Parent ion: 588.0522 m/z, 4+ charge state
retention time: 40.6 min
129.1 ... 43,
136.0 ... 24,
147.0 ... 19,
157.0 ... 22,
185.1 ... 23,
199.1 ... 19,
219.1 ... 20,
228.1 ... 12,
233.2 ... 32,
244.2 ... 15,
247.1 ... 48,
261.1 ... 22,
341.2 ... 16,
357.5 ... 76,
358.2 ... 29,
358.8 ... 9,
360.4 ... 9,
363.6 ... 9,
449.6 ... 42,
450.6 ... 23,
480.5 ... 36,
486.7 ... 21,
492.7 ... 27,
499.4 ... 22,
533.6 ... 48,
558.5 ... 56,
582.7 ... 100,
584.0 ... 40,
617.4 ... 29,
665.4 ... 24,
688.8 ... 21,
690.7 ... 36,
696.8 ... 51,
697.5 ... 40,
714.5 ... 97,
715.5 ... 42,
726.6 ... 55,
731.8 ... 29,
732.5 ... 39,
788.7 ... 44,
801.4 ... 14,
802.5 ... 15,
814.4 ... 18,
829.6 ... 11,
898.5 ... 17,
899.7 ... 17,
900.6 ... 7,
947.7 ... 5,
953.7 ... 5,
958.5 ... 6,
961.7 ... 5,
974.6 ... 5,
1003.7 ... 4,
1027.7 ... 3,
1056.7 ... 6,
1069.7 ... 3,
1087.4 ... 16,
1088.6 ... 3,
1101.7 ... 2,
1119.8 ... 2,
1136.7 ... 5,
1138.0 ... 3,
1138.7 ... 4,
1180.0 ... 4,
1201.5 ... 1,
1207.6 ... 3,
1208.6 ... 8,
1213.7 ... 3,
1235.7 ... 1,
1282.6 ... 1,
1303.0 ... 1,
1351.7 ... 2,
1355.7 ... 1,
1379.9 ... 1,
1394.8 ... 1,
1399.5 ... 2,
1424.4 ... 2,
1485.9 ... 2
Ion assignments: y7 (714.5), y11 2+ (558.5), b14 2+ (726.6), y1-H2O (129.1), y7 isotope (715.5), b13 2+ (690.7), b12 2+ (617.4), y7 2+ (358.2), y1 (147.0), y9 (898.5), y3 (341.2), y2 (244.2), y8 (801.4), b11 (1136.7), y12 (1213.7)
ID: KGFGDPFSGKDPFAPSSSAKPPK, 99%
Elemental formula: C108H161N27O32
Error: -0.2 ppm
Explained intensity: 30%
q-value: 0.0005
From protein: Epidermal growth factor receptor substrate 15-like 1 (Eps15l1, Q60902)
Residues: 827-849
Neutral mass: 2348.180 Da
Stretches of unproven order: K1-D11, S17-K20

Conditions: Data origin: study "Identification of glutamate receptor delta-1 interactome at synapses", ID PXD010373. Organism(s): Mus musculus. Recorded for this sample: strain: Swiss; material: brain synaptic membrane fraction; time: postnatal day 15; extract: immunoprecipitation, on-bead tryptic digest. The digesting enzyme was trypsin. These are HCD spectra acquired on Orbitrap Fusion Lumos. Fragment m/z values are accurate only to about 0.5.